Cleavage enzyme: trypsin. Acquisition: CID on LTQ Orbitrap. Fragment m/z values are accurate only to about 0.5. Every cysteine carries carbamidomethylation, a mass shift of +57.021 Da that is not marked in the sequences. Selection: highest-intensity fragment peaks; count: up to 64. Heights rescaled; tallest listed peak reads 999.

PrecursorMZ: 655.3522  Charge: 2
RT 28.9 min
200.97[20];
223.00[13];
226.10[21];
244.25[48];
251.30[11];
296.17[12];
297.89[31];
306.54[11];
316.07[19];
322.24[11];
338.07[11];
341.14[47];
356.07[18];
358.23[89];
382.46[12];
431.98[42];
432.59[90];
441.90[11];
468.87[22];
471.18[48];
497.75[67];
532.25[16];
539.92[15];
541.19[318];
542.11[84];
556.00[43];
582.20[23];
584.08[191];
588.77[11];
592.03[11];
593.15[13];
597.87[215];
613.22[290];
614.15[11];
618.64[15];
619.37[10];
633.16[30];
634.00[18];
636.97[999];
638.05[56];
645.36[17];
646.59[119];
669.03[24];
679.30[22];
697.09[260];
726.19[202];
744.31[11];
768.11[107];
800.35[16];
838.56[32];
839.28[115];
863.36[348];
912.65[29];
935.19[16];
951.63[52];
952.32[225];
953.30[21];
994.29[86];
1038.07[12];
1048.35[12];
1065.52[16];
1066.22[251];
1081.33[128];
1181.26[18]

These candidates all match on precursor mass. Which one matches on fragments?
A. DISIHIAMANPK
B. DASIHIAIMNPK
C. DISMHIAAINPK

Choice C, DISMHIAAINPK. Counting the matched b and y ions gives 13 for A, 7 for B and 21 for C.

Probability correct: 99%
Fragment matches: 200.97: a2 | 226.10: y2-H2O | 244.25: y2 | 297.89: b3-H2O | 341.14: y3-NH3 | 358.23: y3 | 432.59: y8++ | 471.18: y4 | 497.75: y9++ | 541.19: y10++ | 556.00: a5 | 582.20: b11++ | 584.08: b5 | 597.87: y11++ | 613.22: y6 | 614.15: y6 iso1 | 679.30: b6-H2O | 697.09: b6 | 726.19: y7 | 768.11: b7 | 839.28: b8 | 863.36: y8 | 952.32: b9 | 953.30: b9 iso1 | 994.29: y9 | 1066.22: b10 | 1081.33: y10